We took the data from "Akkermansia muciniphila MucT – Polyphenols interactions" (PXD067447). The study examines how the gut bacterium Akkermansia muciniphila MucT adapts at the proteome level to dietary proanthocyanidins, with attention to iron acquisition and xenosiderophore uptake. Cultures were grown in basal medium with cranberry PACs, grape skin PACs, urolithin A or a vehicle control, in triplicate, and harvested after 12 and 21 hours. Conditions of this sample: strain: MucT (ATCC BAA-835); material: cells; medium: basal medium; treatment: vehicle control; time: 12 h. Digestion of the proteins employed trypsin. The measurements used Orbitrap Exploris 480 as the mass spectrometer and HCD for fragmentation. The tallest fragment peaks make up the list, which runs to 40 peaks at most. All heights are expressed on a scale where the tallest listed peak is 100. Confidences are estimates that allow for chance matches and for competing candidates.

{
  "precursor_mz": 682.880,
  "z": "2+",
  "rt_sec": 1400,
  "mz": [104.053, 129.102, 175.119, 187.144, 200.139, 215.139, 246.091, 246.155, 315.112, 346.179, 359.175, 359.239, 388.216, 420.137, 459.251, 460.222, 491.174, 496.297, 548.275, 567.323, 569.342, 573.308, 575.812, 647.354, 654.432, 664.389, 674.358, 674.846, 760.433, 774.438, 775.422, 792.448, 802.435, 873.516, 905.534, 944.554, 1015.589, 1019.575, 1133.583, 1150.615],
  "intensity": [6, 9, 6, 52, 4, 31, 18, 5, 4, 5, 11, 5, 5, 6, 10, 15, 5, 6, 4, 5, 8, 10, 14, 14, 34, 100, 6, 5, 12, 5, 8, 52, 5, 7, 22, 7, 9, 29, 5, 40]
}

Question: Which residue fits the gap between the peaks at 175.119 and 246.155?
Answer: Subtraction gives 71.036, which matches the residue mass of alanine (A) (71.037).

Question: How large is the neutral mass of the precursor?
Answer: That works out to 1363.745 Da: (m/z − 1.00728) × 2.

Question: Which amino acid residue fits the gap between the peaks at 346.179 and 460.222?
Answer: The gap equals 114.043 and corresponds to asparagine (N), which has a residue mass of 114.043.

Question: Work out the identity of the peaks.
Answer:
y_1 +R 175.119
y_2 +A 246.155
y_3 +L 359.239
y_4 +H 496.297
y_6 +PA 664.389
y_7 +Q 792.448
y_8 +I 905.534
y_9 +N 1019.575
y_10 +M 1150.615
y_10²⁺ 575.812
b_2 +TI 215.139
b_3 +M 346.179
b_4 +N 460.222
b_5 +I 573.308
y_7-NH3 775.422
y_7-NH3²⁺ 388.216
y_10-NH3 1133.583
a_2 187.144
prec-NH3²⁺ 674.358
internal-MN 246.091
internal-IMN 359.175
M immonium 104.053

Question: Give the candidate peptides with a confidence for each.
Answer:
1. TIMNIQPAHLAR (confident)

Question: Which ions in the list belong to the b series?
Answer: b2, b3, b4 and b5.

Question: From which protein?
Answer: ATP:guanido phosphotransferase (Amuc_0058, B2ULB5), residues 313 to 324.